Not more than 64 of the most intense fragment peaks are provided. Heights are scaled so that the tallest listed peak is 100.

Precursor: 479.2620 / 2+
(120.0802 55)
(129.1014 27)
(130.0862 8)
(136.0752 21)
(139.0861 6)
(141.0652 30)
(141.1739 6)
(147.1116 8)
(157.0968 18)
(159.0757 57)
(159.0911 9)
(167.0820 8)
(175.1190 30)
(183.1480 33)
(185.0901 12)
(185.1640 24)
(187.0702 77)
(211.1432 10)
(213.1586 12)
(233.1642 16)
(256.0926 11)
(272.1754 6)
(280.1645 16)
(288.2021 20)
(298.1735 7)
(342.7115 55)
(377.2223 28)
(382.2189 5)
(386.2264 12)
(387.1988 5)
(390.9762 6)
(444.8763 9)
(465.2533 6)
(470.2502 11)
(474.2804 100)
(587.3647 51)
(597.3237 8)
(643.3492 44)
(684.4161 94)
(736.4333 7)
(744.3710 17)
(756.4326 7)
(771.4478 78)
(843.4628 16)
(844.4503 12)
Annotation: 175.12 = y1, 288.20 = y2, 474.28 = y3, 587.36 = y4, 684.42 = y5, 342.71 = y5^2, 771.45 = y6, 386.23 = y6^2, 187.07 = b2, 377.22 = y6-H2O^2, 256.09 = b3-H2O, 159.08 = a2, 470.25 = p-H2O^2, 157.10 = internal SP-CO, 167.08 = internal SP-H2O, 183.15 = internal PI-CO, 185.09 = internal SP, 211.14 = internal PI, 280.16 = internal SPI-H2O, 298.17 = internal SPI, 159.09 = W immonium
Possible peptides:
1. GESPIWIR: 99%
Theoretical neutral mass: 956.5080 Da
Share of listed intensity explained: 67%
From protein: long-chain-fatty-acid--CoA ligase (acs-4, Q20121)
Location: 22-29

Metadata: Origin (species): Caenorhabditis elegans. Recorded for this sample: material: embryos; treatment: heat stress (26 °C); extract: GFP-Trap immunoprecipitation. Protein cleavage by trypsin. Data were collected with HCD fragmentation on Orbitrap Exploris 480.